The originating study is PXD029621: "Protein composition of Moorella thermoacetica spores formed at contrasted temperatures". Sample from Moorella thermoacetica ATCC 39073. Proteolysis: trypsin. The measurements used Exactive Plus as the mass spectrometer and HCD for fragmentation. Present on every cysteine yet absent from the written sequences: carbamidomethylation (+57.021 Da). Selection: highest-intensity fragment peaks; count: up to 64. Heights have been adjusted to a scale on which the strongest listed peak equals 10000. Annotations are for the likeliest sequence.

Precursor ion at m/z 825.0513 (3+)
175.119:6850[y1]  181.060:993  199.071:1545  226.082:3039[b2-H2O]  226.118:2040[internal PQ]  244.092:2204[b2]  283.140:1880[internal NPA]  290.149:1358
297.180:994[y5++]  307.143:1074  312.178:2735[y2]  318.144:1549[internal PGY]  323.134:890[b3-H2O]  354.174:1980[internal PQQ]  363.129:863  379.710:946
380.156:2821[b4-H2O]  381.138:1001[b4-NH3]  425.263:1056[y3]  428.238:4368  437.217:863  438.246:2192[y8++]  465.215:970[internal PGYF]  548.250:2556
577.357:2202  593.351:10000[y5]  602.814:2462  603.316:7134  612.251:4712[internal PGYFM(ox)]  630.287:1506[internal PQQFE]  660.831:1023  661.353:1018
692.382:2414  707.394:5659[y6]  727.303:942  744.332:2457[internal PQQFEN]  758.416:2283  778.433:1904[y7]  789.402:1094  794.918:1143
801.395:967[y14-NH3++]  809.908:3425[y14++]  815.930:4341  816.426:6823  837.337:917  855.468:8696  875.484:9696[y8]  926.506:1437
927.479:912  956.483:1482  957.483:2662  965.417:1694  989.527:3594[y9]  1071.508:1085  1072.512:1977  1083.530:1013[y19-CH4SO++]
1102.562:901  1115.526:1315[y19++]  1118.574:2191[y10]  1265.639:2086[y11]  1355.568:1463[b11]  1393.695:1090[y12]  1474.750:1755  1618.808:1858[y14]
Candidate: ENPGYFM(ox)PQQFENPANPAIHR
Est. probability: 99%
Calculated monoisotopic mass: 2472.1281 Da
Intensity explained: 55%
Measured neutral mass: 2472.132 Da
Order taken from the database: E1-N2, P3-M7, P8-Q9, P17-A18